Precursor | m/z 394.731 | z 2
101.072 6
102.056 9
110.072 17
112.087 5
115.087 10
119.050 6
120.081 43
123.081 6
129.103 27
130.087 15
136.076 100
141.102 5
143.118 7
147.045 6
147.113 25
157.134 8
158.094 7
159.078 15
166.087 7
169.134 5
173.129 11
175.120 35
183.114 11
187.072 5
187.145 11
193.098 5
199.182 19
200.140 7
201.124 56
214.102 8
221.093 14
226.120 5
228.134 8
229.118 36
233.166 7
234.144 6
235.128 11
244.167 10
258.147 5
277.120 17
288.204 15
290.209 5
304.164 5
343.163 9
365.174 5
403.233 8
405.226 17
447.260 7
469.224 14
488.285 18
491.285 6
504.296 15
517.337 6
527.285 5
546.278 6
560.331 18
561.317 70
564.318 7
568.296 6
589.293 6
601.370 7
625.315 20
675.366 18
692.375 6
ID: LDINVSK - likely; or IDISNVK - unlikely
Observed mass: 787.447 Da
Peak labels (first sequence):
| m/z | ion |
|---|---|
| 147.113 | y1 |
| 234.144 | y2 |
| 447.260 | y4 |
| 560.331 | y5 |
| 675.366 | y6 |
| 229.118 | b2 |
| 129.103 | y1-H2O |
| 130.087 | y1-NH3 |
| 625.315 | b6-NH3 |
| 201.124 | a2 |
| 343.163 | int(DIN) |

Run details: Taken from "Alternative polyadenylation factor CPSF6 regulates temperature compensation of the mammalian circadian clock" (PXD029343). Taxon: Homo sapiens. Experimental condition: strain: U-2 OS; material: cells. Peptides were produced with trypsin as the protease. Instrument: Q Exactive HF, HCD.